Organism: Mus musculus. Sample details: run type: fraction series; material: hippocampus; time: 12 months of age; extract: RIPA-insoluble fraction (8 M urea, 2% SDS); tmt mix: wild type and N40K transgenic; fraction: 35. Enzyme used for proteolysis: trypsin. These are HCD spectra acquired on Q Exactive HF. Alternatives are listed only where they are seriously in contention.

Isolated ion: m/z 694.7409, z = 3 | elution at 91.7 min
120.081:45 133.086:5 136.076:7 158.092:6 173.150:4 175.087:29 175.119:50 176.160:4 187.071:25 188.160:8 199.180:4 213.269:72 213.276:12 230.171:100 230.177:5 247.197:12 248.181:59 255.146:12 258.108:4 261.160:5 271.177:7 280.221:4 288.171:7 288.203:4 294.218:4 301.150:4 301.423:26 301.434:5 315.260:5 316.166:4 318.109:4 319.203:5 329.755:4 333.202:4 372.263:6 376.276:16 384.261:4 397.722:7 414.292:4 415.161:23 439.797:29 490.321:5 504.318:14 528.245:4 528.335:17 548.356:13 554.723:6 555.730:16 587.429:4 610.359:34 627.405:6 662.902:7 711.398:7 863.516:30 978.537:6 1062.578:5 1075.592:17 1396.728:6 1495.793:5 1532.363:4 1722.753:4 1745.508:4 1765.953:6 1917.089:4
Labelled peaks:
175.12 → y1 +R
288.20 → y2 +L
548.36 → y4 +FL
863.52 → y6 +W[Oxidation]I
978.54 → y7 +D
1075.59 → y8 +P
1396.73 → y11 +GYT
1495.79 → y12 +V
587.43 → b1 +[TMT6plex]-K[TMT6plex]
294.22 → b1^2
372.26 → b3^2 +VG
504.32 → b5^2 +YT
610.36 → b7^2 +PD
711.40 → b8^2 +W[Oxidation]
158.09 → y1-17
271.18 → y2-17
384.26 → y3-17
415.16 → internal PDW[Oxidation]
528.25 → internal PDW[Oxidation]I
120.08 → imm(F)
136.08 → imm(Y)
230.17 → whole tag
Putative peptide: [TMT6plex]-K[TMT6plex]VGYTPDW[Oxidation]IFLLR (0.90)
Elemental formula: C95[13C]8H158N20[15N]2O23
Calculated monoisotopic mass: 2081.2079 Da
Bond coverage: 10 of 12
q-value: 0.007
Order not shown by the fragments: Y4-T5, F10-L11